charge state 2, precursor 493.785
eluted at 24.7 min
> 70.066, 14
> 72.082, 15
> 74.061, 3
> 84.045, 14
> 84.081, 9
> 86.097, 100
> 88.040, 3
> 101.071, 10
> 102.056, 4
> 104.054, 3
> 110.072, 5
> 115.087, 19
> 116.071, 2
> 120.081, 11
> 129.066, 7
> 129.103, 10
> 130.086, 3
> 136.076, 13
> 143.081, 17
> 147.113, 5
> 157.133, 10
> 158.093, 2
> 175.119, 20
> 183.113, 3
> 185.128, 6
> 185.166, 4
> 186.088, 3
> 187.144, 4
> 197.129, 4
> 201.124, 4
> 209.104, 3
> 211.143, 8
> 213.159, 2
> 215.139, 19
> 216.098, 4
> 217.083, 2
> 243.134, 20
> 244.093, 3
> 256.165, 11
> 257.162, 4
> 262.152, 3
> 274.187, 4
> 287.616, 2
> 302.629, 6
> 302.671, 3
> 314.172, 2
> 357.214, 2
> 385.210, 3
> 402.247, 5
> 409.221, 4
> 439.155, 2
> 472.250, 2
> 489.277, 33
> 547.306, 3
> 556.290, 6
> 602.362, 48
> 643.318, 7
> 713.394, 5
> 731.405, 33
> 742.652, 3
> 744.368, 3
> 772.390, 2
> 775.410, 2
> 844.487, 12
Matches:
#1 AALELSQVR (prob. 99%)
Mods: none
Chemical formula: C42H75N13O14
Bonds covered: 7 of 8
Protein: Myosin heavy chain (EmuJ_000920900, A0A068YE18)
Species: Echinococcus multilocularis
Neutral mass: 985.555 Da
Fragment assignments:
ion	m/z
Imm-V	72.082
Imm-E-H2O	84.045
Imm-L/I	86.097
Imm-Q	101.071
Imm-E	102.056
a2+	115.087
b2+	143.081
internal-AL-CO	157.133
y1-NH3+	158.093
y1+	175.119
internal-LS-H2O	183.113
internal-AL	185.128
internal-LS	201.124
internal-LE-CO	215.139
internal-SQ	216.098
internal-LE	243.134
b3+	256.165
y2-NH3+	257.162
y2+	274.187
internal-ALE	314.172
a4+	357.214
b4+	385.210
y3+	402.247
y4-NH3+	472.250
y4+	489.277
y5+	602.362
y6+	731.405
y7+	844.487

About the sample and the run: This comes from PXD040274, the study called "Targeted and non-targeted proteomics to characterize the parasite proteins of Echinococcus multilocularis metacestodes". Organism: Echinococcus multilocularis. Conditions of this sample: material: metacestode vesicle tissue; method: nanoLC C18, Q Exactive, data-dependent label-free. Protease used: trypsin. MS/MS fragmentation: HCD.